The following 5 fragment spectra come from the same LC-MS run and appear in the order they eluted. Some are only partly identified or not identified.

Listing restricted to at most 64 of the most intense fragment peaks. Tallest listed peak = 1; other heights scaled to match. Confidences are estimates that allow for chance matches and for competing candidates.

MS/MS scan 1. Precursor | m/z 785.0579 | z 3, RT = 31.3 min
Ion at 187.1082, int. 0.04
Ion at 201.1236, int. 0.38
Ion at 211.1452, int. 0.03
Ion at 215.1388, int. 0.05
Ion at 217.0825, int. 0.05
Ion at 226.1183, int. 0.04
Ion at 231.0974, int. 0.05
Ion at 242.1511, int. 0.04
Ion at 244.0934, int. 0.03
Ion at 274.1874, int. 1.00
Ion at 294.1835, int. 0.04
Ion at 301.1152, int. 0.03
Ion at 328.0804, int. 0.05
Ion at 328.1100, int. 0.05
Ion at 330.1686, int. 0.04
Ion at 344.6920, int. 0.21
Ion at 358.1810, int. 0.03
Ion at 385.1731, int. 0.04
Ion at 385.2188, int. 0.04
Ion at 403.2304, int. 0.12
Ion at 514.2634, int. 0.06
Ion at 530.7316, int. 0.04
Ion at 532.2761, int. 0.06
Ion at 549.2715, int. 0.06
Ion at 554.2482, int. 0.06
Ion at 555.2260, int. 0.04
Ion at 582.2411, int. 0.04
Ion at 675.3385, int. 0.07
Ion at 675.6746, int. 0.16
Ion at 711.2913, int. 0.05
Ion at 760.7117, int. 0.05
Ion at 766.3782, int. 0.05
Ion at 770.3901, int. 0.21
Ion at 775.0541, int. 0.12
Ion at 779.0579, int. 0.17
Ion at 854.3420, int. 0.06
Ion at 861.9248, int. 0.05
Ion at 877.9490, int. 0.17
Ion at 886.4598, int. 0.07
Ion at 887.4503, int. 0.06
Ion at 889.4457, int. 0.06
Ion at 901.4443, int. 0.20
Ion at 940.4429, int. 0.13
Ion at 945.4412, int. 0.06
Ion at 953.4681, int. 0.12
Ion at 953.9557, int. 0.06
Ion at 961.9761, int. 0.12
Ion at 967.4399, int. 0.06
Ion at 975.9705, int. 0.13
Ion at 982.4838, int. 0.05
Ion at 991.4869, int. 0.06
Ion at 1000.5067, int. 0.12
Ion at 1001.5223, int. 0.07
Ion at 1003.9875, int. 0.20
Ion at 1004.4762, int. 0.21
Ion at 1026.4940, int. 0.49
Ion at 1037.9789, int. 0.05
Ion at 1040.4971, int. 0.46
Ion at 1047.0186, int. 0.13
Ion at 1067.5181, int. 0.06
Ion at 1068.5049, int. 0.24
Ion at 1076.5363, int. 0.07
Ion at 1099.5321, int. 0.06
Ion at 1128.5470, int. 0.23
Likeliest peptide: SLETENSALQLQVTEREEVR and a sodium ion in place of a proton (+21.982 Da), position not fixed by the fragments
Chance of being right: 0.90
Not ruled out: n/a
Fragment ions:
274.1874  y2
403.2304  y3
532.2761  y4
344.6920  y5 2+
886.4598  y15 2+
961.9761  y16 2+
675.3385  y17 3+
201.1236  b2
330.1686  b3
582.2411  b5
854.3420  b8
967.4399  b9
975.9705  b17 2+
1040.4971  b18 2+
385.2188  y3-H2O
514.2634  y4-H2O
901.4443  y7-NH3
1000.5067  y8-NH3
1128.5470  y9-NH3
877.9490  y15-NH3 2+
953.4681  y16-NH3 2+
1003.9875  y17-NH3 2+
1068.5049  y18-NH3 2+
779.0579  precursor-H2O 3+
231.0974  int(ET)
242.1511  int(LQ)
675.6746  y17 3+ 13C

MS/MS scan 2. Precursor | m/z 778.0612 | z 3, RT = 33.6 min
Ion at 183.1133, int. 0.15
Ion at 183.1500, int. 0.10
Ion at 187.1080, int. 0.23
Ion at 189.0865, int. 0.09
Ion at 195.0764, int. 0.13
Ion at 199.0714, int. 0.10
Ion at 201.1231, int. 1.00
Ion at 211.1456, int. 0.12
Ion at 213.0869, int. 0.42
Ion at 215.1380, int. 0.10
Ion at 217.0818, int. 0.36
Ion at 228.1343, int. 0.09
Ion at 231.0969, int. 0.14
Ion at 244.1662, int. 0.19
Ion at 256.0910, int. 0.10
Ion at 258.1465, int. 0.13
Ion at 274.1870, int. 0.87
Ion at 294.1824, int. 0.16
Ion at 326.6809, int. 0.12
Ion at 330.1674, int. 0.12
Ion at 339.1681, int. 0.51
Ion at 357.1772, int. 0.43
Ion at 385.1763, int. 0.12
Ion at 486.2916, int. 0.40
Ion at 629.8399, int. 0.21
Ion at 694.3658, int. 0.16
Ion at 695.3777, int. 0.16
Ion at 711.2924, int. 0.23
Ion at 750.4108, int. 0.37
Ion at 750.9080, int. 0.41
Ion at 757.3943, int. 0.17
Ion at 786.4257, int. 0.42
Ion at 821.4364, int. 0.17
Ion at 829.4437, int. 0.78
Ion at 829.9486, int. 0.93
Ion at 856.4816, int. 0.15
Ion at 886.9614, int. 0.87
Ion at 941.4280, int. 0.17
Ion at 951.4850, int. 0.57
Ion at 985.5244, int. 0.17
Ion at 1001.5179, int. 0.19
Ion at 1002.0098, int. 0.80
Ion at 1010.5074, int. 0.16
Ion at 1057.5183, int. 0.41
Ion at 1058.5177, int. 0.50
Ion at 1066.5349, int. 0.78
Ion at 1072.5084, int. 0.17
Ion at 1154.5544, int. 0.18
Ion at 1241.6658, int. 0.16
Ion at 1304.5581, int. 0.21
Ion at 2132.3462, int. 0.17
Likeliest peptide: SLETENSALQ[Deamidated]LQVTEREEVR
Chance of being right: 0.95
Not ruled out: n/a
Fragment ions:
274.1870  y2
629.8399  y10 2+
694.3658  y11 2+
750.9080  y12 2+
786.4257  y13 2+
829.9486  y14 2+
886.9614  y15 2+
951.4850  y16 2+
1002.0098  y17 2+
1066.5349  y18 2+
201.1231  b2
330.1674  b3
1241.6658  y10-NH3
821.4364  y14-NH3 2+
1057.5183  y18-H2O 2+
183.1133  b2-H2O
213.0869  int(ET-H2O)
228.1343  int(QV)
231.0969  int(ET)

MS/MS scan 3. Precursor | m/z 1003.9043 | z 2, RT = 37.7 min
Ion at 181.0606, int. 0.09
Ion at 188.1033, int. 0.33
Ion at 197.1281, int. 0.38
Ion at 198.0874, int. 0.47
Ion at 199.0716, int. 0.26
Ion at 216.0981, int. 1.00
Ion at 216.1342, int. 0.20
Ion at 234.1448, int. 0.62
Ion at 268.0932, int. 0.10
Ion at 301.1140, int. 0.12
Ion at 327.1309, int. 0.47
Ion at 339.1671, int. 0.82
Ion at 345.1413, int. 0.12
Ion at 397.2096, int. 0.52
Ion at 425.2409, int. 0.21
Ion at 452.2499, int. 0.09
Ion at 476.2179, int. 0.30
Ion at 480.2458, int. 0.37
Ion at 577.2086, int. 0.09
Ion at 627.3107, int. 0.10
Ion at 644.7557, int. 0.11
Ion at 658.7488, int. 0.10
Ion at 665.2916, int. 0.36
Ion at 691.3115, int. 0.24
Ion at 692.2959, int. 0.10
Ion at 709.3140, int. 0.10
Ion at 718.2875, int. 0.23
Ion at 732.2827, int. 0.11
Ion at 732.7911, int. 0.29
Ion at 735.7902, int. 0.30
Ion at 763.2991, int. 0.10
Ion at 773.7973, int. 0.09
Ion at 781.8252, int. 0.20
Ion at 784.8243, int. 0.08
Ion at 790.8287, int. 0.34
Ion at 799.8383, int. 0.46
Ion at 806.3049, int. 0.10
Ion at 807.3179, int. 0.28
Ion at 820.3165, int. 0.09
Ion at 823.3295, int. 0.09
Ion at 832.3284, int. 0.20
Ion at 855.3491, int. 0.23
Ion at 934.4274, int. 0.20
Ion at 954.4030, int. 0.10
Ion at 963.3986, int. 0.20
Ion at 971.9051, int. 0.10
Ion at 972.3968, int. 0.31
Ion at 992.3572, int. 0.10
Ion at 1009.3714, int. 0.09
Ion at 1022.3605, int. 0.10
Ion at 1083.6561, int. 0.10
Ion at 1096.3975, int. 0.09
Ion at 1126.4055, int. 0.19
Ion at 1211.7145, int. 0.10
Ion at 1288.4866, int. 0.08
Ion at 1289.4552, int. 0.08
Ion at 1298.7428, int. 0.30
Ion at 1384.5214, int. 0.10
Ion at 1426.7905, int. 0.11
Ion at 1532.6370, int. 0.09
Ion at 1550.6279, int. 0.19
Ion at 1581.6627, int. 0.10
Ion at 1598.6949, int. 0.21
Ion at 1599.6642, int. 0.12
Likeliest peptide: NTEPVLDSDGSYFM[Oxidation]YSK + a calcium ion in place of two protons (+37.947 Da) (site open)
Chance of being right: 0.40
Not ruled out: other (confidence 0.60)
Fragment ions:
234.1448  y2
397.2096  y3
691.3115  y5
216.0981  b2
345.1413  b3
807.3179  b7
1009.3714  b9
216.1342  y2-H2O
480.2458  y4-CH4SO
627.3107  y5-CH4SO
934.4274  y8-CH4SO
1289.4552  y11-CH4SO
823.3295  y14-NH3 2+
198.0874  b2-H2O
199.0716  b2-NH3
327.1309  b3-H2O
992.3572  b9-NH3
188.1033  a2
971.9051  precursor-CH4SO 2+

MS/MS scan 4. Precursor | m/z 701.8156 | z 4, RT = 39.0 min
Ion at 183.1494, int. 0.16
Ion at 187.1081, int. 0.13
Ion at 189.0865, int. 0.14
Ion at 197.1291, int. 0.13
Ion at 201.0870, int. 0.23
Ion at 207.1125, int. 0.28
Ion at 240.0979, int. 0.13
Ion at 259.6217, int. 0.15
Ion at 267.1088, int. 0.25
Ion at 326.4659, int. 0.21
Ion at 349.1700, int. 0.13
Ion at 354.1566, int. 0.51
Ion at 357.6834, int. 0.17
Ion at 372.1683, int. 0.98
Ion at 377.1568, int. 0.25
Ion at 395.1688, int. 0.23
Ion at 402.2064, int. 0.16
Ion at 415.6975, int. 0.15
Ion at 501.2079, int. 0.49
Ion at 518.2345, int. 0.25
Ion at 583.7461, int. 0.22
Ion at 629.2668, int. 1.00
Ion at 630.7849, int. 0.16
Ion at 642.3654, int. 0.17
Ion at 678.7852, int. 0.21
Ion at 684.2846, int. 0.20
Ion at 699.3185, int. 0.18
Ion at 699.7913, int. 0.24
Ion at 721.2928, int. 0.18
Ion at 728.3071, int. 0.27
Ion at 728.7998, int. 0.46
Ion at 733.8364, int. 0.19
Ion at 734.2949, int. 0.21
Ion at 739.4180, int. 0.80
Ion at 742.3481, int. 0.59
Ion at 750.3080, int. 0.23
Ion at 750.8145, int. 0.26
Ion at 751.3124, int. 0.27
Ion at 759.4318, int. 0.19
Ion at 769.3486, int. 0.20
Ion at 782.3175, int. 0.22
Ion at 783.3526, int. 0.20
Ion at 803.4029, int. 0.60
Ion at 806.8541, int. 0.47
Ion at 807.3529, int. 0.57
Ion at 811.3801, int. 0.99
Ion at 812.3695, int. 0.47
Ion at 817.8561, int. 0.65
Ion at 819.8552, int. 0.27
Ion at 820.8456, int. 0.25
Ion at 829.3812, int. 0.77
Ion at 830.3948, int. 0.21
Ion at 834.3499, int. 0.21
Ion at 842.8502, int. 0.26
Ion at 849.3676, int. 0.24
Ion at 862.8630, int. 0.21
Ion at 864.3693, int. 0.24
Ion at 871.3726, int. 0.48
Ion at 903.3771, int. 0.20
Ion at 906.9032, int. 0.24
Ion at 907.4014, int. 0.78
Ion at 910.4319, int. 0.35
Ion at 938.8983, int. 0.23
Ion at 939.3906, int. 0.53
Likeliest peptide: AYHEQLSVAEITNAC[Carbamidomethyl]FEPANQM[Oxidation]VK and a calcium ion in place of two protons (+37.947 Da), position not fixed by the fragments
Chance of being right: 0.40
Not ruled out: other (confidence 0.60)
Fragment ions:
803.4029  y7
402.2064  y7 2+
903.3771  y15 2+
938.8983  y16 2+
372.1683  b3
501.2079  b4
629.2668  b5
742.3481  b6
829.3812  b7
583.7461  b10 2+
783.3526  b14 2+
871.3726  y15-CH4SO 2+
354.1566  b3-H2O
811.3801  b7-H2O
812.3695  b7-NH3
910.4319  b8-H2O
207.1125  a2
377.1568  int(HEQ-H2O)
395.1688  int(HEQ)

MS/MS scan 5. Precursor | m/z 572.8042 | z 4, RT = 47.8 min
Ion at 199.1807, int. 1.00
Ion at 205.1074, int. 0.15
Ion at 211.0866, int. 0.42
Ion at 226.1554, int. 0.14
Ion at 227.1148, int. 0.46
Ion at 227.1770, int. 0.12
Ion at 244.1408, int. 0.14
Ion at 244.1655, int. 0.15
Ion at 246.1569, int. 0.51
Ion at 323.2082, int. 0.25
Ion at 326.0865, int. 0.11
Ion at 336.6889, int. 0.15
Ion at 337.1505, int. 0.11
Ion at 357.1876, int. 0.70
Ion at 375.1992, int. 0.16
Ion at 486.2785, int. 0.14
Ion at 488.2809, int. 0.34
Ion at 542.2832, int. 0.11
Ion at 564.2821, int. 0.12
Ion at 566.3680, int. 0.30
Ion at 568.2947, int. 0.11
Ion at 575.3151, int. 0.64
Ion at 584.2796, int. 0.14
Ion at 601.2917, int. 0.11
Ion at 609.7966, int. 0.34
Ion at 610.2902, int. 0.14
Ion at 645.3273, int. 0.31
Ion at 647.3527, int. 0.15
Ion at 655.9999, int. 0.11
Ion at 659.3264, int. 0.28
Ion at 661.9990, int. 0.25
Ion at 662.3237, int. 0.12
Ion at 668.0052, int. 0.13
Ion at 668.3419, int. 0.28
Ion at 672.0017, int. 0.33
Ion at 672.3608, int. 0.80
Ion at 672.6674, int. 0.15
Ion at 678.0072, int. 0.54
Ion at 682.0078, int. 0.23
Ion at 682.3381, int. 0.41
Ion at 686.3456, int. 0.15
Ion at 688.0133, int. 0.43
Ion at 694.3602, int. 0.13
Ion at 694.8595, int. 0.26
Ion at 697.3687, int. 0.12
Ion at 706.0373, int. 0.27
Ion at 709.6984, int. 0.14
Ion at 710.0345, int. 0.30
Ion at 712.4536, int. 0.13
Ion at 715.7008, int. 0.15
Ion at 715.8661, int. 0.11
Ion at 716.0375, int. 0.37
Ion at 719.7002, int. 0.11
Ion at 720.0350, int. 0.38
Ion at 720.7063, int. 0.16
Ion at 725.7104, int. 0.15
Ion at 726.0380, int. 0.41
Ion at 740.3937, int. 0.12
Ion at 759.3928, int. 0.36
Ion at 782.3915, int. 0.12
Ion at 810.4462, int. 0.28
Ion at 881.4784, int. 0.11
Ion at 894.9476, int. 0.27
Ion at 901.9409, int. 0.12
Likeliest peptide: LLSRPQDALEGVVLSPSLEAR and a calcium ion in place of two protons (+37.947 Da), position not fixed by the fragments
Chance of being right: 0.90
Not ruled out: n/a
Fragment ions:
246.1569  y2
375.1992  y3
488.2809  y4
575.3151  y5
672.3608  y6
336.6889  y6 2+
759.3928  y7
486.2785  y9 2+
688.0133  y19 3+
725.7104  y20 3+
227.1770  b2
810.4462  b7
881.4784  b8
609.7966  b11 2+
659.3264  b12 2+
357.1876  y3-H2O
601.2917  b11-NH3 2+
199.1807  a2
568.2947  precursor-H2O 4+
244.1408  int(SR)

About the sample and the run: The proteins had been digested by trypsin. Spectra from Q Exactive, fragmentation method HCD.